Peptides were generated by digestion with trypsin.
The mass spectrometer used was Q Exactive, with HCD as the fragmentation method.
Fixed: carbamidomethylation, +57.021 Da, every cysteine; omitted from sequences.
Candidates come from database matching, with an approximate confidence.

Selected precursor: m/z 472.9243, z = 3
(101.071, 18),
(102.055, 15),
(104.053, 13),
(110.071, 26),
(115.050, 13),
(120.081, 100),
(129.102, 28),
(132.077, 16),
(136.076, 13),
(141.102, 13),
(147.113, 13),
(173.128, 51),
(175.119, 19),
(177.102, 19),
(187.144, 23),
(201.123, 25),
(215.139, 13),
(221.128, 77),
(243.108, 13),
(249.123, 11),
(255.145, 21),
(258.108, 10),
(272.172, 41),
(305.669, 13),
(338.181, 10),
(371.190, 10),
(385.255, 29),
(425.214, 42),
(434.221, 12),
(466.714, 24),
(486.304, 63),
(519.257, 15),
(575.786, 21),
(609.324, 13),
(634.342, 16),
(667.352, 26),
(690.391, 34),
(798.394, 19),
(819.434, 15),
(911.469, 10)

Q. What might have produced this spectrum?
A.
#1 NQK[+114.0429]LEGFTLPR - very high, 99%

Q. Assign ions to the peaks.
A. Imm-Q at 101.071; Imm-E at 102.055; Imm-F at 120.081; y(1) at 175.119; b(2) at 243.108; y(2)-NH3 at 255.145; y(2) at 272.172; y(3) at 385.255; y(4) at 486.304; y(6) at 690.391; y(7) at 819.434